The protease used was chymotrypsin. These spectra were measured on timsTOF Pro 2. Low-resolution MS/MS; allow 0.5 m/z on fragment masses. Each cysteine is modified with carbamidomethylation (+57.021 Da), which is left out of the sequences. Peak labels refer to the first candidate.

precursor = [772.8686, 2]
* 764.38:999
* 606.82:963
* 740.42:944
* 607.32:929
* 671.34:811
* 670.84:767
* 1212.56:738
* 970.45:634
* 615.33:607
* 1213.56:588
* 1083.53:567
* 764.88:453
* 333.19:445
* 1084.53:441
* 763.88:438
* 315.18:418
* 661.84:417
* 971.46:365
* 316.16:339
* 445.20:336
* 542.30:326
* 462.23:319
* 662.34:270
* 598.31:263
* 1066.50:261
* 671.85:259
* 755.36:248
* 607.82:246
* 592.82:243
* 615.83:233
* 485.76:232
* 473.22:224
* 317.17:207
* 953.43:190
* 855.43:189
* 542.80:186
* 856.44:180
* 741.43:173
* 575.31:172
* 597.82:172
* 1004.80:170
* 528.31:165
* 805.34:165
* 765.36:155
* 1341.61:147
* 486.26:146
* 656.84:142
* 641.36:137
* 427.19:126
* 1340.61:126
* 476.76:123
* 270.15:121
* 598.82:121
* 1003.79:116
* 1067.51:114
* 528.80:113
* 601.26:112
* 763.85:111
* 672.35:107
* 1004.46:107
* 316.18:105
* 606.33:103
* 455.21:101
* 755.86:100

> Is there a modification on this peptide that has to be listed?
No modifications to list.

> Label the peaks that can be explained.
y2-H2O = 315.18 | y2 = 333.19 | y3-NH3 = 445.20 | y3 = 462.23 | b8^2+ = 485.76 | b9^2+ = 542.30 | y4 = 575.31 | b10^2+ = 606.82 | b5 = 641.36 | b11^2+ = 670.84 | b6 = 740.42 | b6 isotope = 741.43 | prec-H2O^2+ = 763.88 | y6 = 805.34 | b7 = 855.43 | b8-NH3 = 953.43 | b8 = 970.45 | b8 isotope = 971.46 | b9-NH3 = 1066.50 | b9-NH3 isotope = 1067.51 | b9 = 1083.53 | b9 isotope = 1084.53 | b10 = 1212.56 | b10 isotope = 1213.56 | b11 = 1340.61

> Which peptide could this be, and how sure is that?
QLNREVDDLEQW (almost certain, 99%)

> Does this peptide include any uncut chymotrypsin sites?
2, namely after L2 and L9.